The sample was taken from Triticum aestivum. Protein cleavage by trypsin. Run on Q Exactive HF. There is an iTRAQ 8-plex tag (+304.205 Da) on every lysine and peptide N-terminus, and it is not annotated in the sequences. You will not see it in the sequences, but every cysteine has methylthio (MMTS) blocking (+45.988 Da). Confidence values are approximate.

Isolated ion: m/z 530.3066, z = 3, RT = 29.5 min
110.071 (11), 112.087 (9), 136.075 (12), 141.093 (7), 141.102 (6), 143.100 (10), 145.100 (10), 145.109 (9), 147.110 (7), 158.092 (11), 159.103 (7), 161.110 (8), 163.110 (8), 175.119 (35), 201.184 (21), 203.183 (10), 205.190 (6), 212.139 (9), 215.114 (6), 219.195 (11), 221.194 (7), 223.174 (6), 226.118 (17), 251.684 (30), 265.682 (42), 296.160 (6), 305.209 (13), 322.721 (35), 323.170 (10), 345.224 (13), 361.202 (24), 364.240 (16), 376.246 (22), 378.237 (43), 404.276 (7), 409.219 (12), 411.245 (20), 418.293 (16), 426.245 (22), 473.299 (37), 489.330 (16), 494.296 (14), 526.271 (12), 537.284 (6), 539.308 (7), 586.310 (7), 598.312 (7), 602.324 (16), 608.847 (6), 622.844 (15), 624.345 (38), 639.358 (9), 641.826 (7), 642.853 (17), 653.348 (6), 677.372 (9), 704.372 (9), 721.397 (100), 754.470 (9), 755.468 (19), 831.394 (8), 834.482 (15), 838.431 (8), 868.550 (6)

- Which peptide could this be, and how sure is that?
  {"LAIRNDQELGR": "99%"}

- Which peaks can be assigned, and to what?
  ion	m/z
y(1)	175.119
b(1)	418.293
y(5)	602.324
b(2)	489.330
b(8)(2+)	622.844
b(6)(2+)	494.296
y(3)	345.224
cleaved tag	305.209
y(1)-17	158.092
Imm-R-17	112.087
y(7)	831.394
y(10)(2+)	586.310
y(2)-17	215.114

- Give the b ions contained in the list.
  b1, b2, b6 and b8.

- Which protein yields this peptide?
  Histone H2A.2.1 (P02276), residues 92 to 102 (shared; other genes: 8).

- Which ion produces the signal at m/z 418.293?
  m/z 418.293, ion b(1), the first residue (L), charge 1+.

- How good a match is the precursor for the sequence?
  m/z (calc) = 530.3073; error = -1.2 ppm.